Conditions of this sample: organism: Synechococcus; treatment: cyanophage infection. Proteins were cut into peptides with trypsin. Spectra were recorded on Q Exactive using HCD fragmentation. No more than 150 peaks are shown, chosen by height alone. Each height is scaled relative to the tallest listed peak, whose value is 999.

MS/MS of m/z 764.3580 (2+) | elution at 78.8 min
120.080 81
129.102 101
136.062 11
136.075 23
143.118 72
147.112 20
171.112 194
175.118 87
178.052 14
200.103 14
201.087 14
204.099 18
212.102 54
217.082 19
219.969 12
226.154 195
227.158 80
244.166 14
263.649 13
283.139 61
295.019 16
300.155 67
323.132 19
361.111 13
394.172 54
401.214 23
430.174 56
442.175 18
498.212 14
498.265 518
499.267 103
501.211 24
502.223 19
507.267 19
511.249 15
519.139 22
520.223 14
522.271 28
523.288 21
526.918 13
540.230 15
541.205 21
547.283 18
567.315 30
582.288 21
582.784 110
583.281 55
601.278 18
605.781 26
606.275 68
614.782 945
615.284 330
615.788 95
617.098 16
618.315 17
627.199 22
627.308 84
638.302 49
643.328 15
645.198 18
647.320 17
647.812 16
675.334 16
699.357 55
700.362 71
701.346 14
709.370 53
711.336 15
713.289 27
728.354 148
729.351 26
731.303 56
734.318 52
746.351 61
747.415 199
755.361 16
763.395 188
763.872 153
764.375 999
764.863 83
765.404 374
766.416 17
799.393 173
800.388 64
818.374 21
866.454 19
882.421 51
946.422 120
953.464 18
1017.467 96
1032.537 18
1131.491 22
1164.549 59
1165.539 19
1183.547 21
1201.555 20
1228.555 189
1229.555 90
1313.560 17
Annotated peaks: 175.12 (y1) | 401.21 (y3) | 498.27 (y4) | 627.31 (y5) | 728.35 (y6) | 799.39 (y7) | 946.42 (y8) | 1017.47 (y9) | 1131.49 (y10) | 1228.56 (y11) | 614.78 (y11 2+) | 171.11 (b2) | 300.16 (b3) | 511.25 (b5) | 582.29 (b6) | 711.34 (y6-NH3) | 953.46 (y9-CH4SO) | 582.78 (y11-CH4SO 2+) | 605.78 (y11-H2O 2+) | 606.28 (y11-NH3 2+) | 143.12 (a2) | 755.36 (p-H2O 2+) | 201.09 (int AE) | 212.10 (int PN) | 283.14 (int PNA) | 430.17 (int PNAM(ox)) | 501.21 (int PNAM(ox)A) | 499.27 (y4 isotope) | 583.28 (y11-CH4SO 2+ isotope) | 615.28 (y11 2+ isotope) | 615.79 (y11 2+ 2nd isotope) | 729.35 (y6 isotope) | 1229.56 (y11 isotope)
Proposed sequence: VAEPNAM(ox)ATEPPER
Certainty: confident, 99%
Modifications: oxidation on M7
Formula: C63H102N18O24S
Calculated mass: 1526.7035 Da
Precursor error: -1.3 ppm
Explained intensity: 50%